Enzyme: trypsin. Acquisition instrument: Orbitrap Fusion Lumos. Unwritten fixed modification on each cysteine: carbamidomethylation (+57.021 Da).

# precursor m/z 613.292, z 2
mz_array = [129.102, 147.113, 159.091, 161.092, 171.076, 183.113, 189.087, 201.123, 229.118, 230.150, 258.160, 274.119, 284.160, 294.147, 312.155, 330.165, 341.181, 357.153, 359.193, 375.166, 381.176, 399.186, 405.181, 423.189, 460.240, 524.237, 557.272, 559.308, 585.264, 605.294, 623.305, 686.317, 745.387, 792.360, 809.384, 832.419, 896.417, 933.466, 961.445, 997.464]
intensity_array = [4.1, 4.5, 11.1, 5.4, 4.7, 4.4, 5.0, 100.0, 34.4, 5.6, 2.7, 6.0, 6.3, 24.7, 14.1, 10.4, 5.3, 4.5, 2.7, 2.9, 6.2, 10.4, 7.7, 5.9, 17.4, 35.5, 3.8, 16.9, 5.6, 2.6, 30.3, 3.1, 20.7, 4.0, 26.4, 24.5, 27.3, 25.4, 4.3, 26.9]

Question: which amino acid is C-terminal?
That is lysine (K).

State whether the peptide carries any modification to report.
Yes. Modification(s): oxidation on M9.

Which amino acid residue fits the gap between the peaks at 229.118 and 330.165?
Between the peaks lies a gap of 101.047, matching threonine (T), for which the residue mass is 101.048.

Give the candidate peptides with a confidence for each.
#1 DLTSWVTEM[+15.9949]K: 99%

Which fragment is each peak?
147.113 y1, 294.147 y2, 423.189 y3, 524.237 y4, 623.305 y5, 312.155 y5²⁺, 809.384 y6, 896.417 y7, 997.464 y8, 229.118 b2, 330.165 b3, 129.102 y1-H2O, 230.150 y2-CH4SO, 359.193 y3-CH4SO, 405.181 y3-H2O, 460.240 y4-CH4SO, 559.308 y5-CH4SO, 605.294 y5-H2O, 745.387 y6-CH4SO, 792.360 y6-NH3, 832.419 y7-CH4SO, 933.466 y8-CH4SO, 399.186 b4-H2O, 585.264 b5-H2O, 201.123 a2, 161.092 internal TS-CO, 171.076 internal TS-H2O, 189.087 internal TS, 274.119 internal SW, 357.153 internal TSW-H2O, 375.166 internal TSW, 159.091 imm. W

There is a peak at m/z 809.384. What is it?
The ion y6 accounts for m/z 809.384: the last 6 residues (WVTEMK), charge 1+.